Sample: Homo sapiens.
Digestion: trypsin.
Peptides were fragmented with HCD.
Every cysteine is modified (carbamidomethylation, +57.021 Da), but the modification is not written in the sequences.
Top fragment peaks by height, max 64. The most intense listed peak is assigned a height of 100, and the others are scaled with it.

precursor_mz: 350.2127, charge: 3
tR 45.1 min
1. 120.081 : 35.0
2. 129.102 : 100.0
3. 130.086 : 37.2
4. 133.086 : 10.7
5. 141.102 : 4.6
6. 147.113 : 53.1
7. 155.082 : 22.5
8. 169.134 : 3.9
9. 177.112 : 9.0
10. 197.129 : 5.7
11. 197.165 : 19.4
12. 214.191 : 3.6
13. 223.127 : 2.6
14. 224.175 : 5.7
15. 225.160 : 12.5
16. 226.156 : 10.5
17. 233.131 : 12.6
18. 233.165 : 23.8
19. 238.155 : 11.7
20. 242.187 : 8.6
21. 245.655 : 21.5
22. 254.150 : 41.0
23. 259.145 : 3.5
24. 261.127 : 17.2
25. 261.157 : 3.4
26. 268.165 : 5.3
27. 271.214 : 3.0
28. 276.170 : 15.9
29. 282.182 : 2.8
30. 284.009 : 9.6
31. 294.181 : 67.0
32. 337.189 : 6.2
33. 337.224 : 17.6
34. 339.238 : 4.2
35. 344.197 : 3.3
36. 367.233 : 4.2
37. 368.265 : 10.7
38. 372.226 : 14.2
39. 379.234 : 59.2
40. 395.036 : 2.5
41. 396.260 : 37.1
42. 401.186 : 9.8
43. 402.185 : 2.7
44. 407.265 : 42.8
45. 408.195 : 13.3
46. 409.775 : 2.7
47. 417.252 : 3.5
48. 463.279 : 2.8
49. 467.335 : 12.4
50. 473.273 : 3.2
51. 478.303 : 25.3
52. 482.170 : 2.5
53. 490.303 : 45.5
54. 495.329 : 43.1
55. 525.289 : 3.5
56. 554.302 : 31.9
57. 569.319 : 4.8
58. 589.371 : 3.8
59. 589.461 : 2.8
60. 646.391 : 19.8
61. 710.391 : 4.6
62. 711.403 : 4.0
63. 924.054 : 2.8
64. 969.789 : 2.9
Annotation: 147.113 [y1 +K] | 294.181 [y2 +F] | 407.265 [y3 +L] | 554.302 [y4 +M(ox)] | 710.391 [y6 +GV] | 242.187 [b2 +KL] | 339.238 [b3 +P] | 396.260 [b4 +G] | 495.329 [b5 +V] | 129.102 [y1-H2O] | 130.086 [y1-NH3] | 276.170 [y2-H2O] | 490.303 [y4-CH4SO] | 589.371 [y5-CH4SO] | 646.391 [y6-CH4SO] | 224.175 [b2-H2O] | 225.160 [b2-NH3] | 379.234 [b4-NH3] | 478.303 [b5-NH3] | 214.191 [a2] | 368.265 [a4] | 467.335 [a5] | 155.082 [internal PG] | 233.131 [internal M(ox)L-CO] | 254.150 [internal PGV] | 261.127 [internal M(ox)L] | 268.165 [internal LPG] | 367.233 [internal LPGV] | 401.186 [internal PGVM(ox)] | 408.195 [internal M(ox)LF] | 120.081 [immonium F]
Top candidate: KLPGVM(ox)LFK (0.99)
Molecular formula: C50H85N11O11S
Theoretical neutral mass: 1047.6151 Da
Error: +1.1 ppm
Bond coverage: 7 of 8
Taxon: Homo sapiens
Observed mass: 1047.616 Da
Order not shown by the fragments: K1-L2